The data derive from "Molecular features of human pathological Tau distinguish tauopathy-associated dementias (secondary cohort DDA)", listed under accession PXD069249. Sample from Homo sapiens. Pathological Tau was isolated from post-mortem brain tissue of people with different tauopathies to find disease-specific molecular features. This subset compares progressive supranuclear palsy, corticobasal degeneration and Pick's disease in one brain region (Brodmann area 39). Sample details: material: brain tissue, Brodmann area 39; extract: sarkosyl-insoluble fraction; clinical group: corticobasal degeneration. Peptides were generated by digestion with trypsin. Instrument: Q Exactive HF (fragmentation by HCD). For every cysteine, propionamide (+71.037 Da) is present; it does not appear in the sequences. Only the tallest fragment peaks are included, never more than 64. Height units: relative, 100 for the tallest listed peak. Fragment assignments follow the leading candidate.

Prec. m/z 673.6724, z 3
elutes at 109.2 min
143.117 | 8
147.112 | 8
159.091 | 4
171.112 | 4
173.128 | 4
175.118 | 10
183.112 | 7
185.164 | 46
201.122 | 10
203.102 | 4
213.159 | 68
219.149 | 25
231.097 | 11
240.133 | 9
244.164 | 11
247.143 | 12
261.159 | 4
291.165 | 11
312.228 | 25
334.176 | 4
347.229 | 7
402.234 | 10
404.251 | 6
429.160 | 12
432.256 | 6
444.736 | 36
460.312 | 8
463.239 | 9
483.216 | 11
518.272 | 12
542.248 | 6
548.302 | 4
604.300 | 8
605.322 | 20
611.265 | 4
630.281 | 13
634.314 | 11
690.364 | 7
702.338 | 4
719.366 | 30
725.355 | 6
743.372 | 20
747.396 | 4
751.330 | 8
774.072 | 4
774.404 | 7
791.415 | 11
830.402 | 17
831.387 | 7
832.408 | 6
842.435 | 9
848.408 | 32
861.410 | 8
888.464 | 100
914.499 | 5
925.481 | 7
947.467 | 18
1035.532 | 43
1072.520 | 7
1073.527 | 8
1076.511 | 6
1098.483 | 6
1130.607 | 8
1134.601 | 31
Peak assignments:
m/z 147.112: y1
m/z 291.165: y3
m/z 404.251: y4
m/z 548.302: y6
m/z 605.322: y7
m/z 719.366: y8
m/z 848.408: y9
m/z 947.467: y10
m/z 1076.511: y11
m/z 240.133: b2
m/z 483.216: b5
m/z 630.281: b6
m/z 743.372: b7
m/z 842.435: b8
m/z 1072.520: b10
m/z 702.338: y8-NH3
m/z 830.402: y9-H2O
m/z 831.387: y9-NH3
m/z 725.355: b7-H2O
m/z 925.481: b9-H2O
m/z 463.239: b9-H2O^2
m/z 1073.527: b10 M+1
Putative peptide: [-17.0265]-QKGADFLVTEVENGGSLGSK
Reliability: almost certain, 99%
Modified residues: cyclisation to pyroglutamate on the N-terminus; Formula: C87H139N23O32; Monoisotopic mass: 2017.9956 Da; Precursor error: -0.1 ppm; Explained intensity: 30%; Bond coverage: 14 of 19; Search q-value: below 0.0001; Precursor neutral mass: 2017.995 Da; Order taken from the database: Q1-K2, G3-D5, G15-S16, G18-S19